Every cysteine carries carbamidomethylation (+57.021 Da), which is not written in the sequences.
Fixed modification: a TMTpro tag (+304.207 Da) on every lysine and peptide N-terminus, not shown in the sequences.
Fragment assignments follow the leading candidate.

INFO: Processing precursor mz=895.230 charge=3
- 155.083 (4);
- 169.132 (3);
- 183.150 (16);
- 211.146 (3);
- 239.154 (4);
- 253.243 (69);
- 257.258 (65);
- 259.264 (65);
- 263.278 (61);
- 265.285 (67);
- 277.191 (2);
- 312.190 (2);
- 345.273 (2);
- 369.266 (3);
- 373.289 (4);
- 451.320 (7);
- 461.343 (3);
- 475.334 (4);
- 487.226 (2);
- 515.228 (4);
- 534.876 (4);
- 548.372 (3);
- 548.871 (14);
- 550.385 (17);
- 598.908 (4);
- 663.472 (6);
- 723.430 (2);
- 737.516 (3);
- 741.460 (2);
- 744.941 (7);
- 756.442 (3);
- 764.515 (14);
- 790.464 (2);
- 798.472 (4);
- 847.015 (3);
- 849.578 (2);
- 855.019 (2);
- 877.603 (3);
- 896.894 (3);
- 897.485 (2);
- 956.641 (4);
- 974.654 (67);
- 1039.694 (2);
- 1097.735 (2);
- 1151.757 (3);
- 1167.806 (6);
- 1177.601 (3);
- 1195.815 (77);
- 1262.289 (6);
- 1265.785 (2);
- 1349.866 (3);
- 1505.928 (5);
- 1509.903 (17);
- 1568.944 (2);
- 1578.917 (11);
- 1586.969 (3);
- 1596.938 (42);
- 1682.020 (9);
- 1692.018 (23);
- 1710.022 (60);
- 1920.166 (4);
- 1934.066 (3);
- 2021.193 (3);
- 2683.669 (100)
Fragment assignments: 451.32 (y1), 550.39 (y2), 663.47 (y3), 764.52 (y4), 877.60 (y5), 974.65 (y6), 744.94 (y11 2+), 737.52 (b1), 369.27 (b1 2+), 475.33 (b3 2+), 548.87 (b4 2+), 1195.82 (b5), 1349.87 (b7), 1509.90 (b8), 1596.94 (b9), 1710.02 (b10), 1920.17 (b12), 2021.19 (b13), 956.64 (y6-H2O), 1578.92 (b9-H2O), 790.46 (b9-NH3 2+), 1692.02 (b10-H2O), 847.02 (b10-NH3 2+), 1167.81 (a5), 1568.94 (a9), 1682.02 (a10), 2683.67 (precursor), 155.08 (internal-PG), 312.19 (internal-PLT), 515.23 (internal-PGCSI)
Candidates:
  KIVFVPGCSIPLTIVK (confidence 99%)
Modified residues: only the fixed ones | Cleavages seen: 13 of 15 | Stretches of unproven order: I2-V3, P6-G7

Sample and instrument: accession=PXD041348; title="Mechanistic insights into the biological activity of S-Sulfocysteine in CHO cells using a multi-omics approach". Taxonomy: Cricetulus griseus. Conditions of this sample: run type: fraction series; strain: CHO-K1 GS; material: cells; extract: tryptic peptides, high pH reversed-phase fraction; fraction: fraction 4. Digestion of the proteins employed trypsin. The mass spectrometer was timsTOF Pro.